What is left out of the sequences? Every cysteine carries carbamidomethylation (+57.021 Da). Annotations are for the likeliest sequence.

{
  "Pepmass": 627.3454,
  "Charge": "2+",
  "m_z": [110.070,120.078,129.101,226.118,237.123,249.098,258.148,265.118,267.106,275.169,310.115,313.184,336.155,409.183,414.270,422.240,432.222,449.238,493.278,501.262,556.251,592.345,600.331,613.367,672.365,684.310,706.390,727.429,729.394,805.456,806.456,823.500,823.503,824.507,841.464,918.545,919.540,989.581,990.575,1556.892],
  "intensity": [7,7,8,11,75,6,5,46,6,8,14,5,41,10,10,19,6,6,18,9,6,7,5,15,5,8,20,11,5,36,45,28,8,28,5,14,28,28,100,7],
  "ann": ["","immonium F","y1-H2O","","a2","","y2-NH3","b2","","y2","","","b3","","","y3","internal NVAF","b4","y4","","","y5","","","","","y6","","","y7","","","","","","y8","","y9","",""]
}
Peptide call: TYAIVNVAFQK (0.99)
PTMs: none
Calculated mass: 1252.6816 Da
Matched intensity: 47%
Bonds covered: 8 of 10
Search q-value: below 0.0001
Order not fixed by the main ion series: T1-Y2, Q10-K11

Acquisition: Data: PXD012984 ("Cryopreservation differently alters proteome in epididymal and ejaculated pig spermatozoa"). Sampled organism(s): Sus scrofa domesticus. Conditions of this sample: material: spermatozoa. Digestion was done with trypsin. Recorded on TripleTOF 5600.